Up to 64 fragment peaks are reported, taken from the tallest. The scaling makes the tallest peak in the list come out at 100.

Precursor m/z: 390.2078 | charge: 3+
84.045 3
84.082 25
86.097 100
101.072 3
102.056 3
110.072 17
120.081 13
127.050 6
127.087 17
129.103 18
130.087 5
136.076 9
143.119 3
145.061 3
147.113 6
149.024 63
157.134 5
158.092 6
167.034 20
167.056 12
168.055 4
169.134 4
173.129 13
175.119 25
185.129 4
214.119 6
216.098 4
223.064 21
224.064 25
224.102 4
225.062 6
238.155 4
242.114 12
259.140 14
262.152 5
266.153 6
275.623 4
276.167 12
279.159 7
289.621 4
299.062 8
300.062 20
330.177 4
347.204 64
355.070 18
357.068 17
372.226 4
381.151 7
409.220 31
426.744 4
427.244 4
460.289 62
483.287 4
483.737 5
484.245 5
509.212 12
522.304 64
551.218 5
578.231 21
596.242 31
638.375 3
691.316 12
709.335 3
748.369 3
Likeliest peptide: DAH[Carbamidomethyl]QSLLATR, weak, 45%; D[Carbamidomethyl]AHQSLLATR, very weak, 20%; [Carbamidomethyl]-DAHQSLLATR, very weak, 10%
Positional isomers that this scan does not fully resolve.
Precursor neutral mass: 1167.602 Da
Ions assigned, taking the likeliest candidate: 84.045: imm Q-NH3, 86.097: imm L/I, 101.072: imm Q, 110.072: imm H, 157.134: internal LA-CO, 158.092: y1-NH3, 175.119: y1, 185.129: internal LA, 216.098: internal QS, 259.140: y2-NH3, 276.167: y2, 289.621: b5-H2O^2, 330.177: y3-NH3, 347.204: y3, 381.151: b3, 460.289: y4, 509.212: b4, 578.231: b5-H2O, 596.242: b5, 691.316: b6-H2O

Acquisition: The sample originates from Pseudomonas aeruginosa BWHPSA046. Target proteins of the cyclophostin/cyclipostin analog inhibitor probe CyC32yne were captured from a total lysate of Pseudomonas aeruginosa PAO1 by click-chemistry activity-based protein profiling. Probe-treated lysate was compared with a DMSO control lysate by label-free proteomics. Conditions of this sample: strain: PAO1; material: total cell lysate; extract: streptavidin enrichment of desthiobiotin-clicked proteins. Cleaved with trypsin. Recorded on Q Exactive Plus. These are deconvoluted peaks, so an ion of higher charge, the precursor included, can appear at its 1+ m/z.